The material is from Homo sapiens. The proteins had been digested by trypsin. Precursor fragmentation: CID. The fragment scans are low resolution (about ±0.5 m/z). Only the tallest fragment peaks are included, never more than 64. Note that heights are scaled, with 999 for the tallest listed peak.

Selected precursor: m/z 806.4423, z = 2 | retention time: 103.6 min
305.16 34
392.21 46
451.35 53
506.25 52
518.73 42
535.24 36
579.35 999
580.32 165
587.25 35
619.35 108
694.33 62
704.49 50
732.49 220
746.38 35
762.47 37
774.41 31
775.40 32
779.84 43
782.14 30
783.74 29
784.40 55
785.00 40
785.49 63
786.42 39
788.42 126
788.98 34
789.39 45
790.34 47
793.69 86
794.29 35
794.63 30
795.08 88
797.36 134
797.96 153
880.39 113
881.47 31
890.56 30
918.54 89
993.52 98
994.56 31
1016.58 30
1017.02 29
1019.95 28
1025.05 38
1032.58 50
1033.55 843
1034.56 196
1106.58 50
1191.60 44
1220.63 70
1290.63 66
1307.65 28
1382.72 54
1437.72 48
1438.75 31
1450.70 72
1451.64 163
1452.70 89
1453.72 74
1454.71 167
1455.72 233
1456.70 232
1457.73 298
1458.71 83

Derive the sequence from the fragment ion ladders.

The precursor at m/z 806.4423, charge 2+, has a neutral mass of 1610.870 Da.

y series from the C-terminal end, starting value H2O + H+ (19.018):
y? 579.35: +560.33 = possibly K(+304.21) + Q
y? 694.33: +114.98 = D
y? 880.39: +186.06 = W
y? 993.52: +113.13 = L/I
y? 1220.63: +227.11 = possibly A + R, or L/I + N, or Q + V
Last y ion to MH+: 391.25 = S with the terminal +304.21

b series, read from the N-terminus, beginning at a proton (1.007):
b1 392.21: +391.20 = S with the terminal +304.21
b2 506.25: +114.04 = N
b3 619.35: +113.10 = L/I
b4 732.49: +113.14 = L/I
b5 918.54: +186.05 = W
b6 1033.55: +115.01 = D
b8 1191.60: +158.05 = possibly A + S, or G + T
b9 1290.63: +99.03 = V
b10 1437.72: +147.09 = F
Remaining mass between the last b ion and MH+ - H2O: 156.15 = R

These steps get as far as [TMTpro]-SNLLWD{158.05}VFR, leaving the gaps open. Mass does not tell L from I, so L stands for either.

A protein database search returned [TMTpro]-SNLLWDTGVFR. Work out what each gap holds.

The gap of 158.05 is TG, calculated 158.069.
Peptide mass: 1610.874 Da (calculated).

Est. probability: 99%
Fragment matches:
305.16 → y2-NH3
392.21 → b1
506.25 → b2
579.35 → y5
580.32 → y5+i
619.35 → b3
694.33 → y6
704.49 → a4
732.49 → b4
797.36 → precursor-H2O^2
880.39 → y7
881.47 → y7+i
890.56 → a5
918.54 → b5
993.52 → y8
994.56 → y8+i
1016.58 → b6-NH3
1033.55 → b6
1034.56 → b6+i
1191.60 → b8
1220.63 → y10
1290.63 → b9
1437.72 → b10
1438.75 → b10+i